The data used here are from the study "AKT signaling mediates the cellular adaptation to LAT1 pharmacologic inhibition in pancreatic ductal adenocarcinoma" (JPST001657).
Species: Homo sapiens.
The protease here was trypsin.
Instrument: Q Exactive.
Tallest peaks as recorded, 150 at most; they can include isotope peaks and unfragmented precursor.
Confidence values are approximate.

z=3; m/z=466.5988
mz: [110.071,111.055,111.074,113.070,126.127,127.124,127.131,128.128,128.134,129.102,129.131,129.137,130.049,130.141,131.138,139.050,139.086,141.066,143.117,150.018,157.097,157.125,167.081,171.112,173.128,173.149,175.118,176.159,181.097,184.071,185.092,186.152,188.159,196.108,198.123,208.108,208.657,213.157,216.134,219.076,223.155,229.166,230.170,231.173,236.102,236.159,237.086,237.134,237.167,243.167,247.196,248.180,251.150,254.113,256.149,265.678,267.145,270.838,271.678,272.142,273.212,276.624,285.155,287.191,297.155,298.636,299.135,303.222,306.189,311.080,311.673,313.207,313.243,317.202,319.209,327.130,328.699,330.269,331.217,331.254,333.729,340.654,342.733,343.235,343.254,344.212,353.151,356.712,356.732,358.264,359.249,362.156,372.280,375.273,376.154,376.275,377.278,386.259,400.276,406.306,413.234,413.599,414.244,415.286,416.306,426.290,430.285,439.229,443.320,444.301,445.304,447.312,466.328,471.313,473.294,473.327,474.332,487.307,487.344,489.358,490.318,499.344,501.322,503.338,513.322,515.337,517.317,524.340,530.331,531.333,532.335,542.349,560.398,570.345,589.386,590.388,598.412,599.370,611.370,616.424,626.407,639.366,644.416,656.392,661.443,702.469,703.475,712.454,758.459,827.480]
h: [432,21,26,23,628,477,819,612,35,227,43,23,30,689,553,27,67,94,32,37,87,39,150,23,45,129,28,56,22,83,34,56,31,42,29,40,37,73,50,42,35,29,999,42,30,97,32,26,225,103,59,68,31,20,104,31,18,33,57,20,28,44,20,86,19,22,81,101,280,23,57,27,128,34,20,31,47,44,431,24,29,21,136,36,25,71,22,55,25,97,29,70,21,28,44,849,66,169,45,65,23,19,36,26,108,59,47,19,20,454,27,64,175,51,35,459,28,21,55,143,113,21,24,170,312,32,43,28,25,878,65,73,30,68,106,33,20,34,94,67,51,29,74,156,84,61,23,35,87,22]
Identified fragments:
126.127  tag reporter
127.124  tag reporter
127.131  tag reporter
128.128  tag reporter
128.134  tag reporter
129.131  tag reporter
129.137  tag reporter
130.141  tag reporter
131.138  tag reporter
230.170  cleaved tag
231.173  cleaved tag+i
237.167  y2^2
271.678  y3-H3PO4^2
303.222  a1
328.699  y4-H3PO4^2
331.217  b1
358.264  y1-H2O
359.249  y1-NH3
376.275  y1
377.278  y1+i
416.306  a2
426.290  b2-H2O
444.301  b2
445.304  b2+i
473.327  y2
474.332  y2+i
503.338  a3
513.322  b3-H2O
531.333  b3
532.335  b3+i
542.349  y3-H3PO4
616.424  a4
626.407  b4-H2O
644.416  b4
656.392  y4-H3PO4
758.459  b5
827.480  b6-H3PO4
First choice: [TMT6plex]-TISINS[Phospho]PK[TMT6plex] - confident, 99%
Formula: C53[13C]8H107N12[15N]2O20P | Precursor mass error: +0.9 ppm | Bonds covered: 7 of 7 | Protein match: PHD and RING finger domain-containing protein 1 (PHRF1, Q9P1Y6) | Position in protein: 862-869 | Protein's organism: Homo sapiens | Residues the ladder does not order: none